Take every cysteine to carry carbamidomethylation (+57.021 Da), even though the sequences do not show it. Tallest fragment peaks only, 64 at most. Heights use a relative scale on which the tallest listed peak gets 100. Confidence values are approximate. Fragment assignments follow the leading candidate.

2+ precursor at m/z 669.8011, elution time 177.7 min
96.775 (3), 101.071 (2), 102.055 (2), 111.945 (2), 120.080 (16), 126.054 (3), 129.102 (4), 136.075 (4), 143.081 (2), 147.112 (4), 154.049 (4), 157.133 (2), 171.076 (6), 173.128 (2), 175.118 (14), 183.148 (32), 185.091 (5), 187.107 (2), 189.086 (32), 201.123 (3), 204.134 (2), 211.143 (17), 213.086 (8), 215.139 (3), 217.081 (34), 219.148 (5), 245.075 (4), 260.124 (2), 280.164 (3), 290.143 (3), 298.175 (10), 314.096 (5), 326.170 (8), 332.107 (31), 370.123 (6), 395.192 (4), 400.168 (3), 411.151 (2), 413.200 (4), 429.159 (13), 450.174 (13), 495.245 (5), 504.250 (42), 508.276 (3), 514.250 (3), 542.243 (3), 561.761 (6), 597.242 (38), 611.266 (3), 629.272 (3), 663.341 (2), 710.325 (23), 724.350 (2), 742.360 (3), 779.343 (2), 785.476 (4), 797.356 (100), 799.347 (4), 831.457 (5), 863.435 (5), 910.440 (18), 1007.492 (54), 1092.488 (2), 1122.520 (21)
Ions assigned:
  175.118 y1
  290.143 y2
  450.174 y3
  597.242 y4
  710.325 y5
  797.356 y6
  910.440 y7
  1007.492 y8
  504.250 y8^2
  1122.520 y9
  561.761 y9^2
  217.081 b2
  332.107 b3
  429.159 b4
  542.243 b5
  629.272 b6
  742.360 b7
  779.343 y6-H2O
  495.245 y8-H2O^2
  314.096 b3-H2O
  411.151 b4-H2O
  611.266 b6-H2O
  724.350 b7-H2O
  189.086 a2
  514.250 a5
  173.128 internal-IS-CO
  183.148 internal-PI-CO
  185.091 internal-DP-CO
  201.123 internal-IS
  211.143 internal-PI
  213.086 internal-DP
  245.075 internal-ED
  280.164 internal-PIS-H2O
  298.175 internal-PIS
  326.170 internal-DPI
  413.200 internal-DPIS
  102.055 imm E
  120.080 imm F
Best hit: SEDPISLFCDR
Estimated probability: 99%
PTMs: only the fixed ones
Elemental formula: C56H87N15O21S
Share of listed intensity explained: 87%
Precursor neutral mass: 1337.588 Da

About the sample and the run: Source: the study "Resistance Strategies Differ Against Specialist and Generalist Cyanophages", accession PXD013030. The sample: organism: Synechococcus; treatment: cyanophage infection. Protein cleavage by trypsin. Peptides were fragmented with HCD and the spectra were recorded on Q Exactive.